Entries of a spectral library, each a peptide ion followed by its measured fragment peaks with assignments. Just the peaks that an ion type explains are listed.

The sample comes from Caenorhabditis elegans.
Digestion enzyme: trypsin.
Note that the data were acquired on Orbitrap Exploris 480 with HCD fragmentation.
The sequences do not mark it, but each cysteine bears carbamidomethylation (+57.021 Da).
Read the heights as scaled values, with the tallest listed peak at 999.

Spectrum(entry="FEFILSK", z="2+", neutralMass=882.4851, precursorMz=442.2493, data=[(120.080, 999, "imm F"), (129.102, 84, "y1-H2O"), (147.112, 78, "y1"), (233.163, 73, "int FI-CO"), (234.144, 231, "y2"), (249.122, 418, "a2"), (261.159, 92, "int FI"), (277.117, 213, "b2"), (347.226, 210, "y3"), (390.202, 31, "int EFI"), (424.185, 37, "b3"), (460.309, 59, "y4"), (607.379, 299, "y5"), (736.425, 132, "y6")])
Est. probability: 99%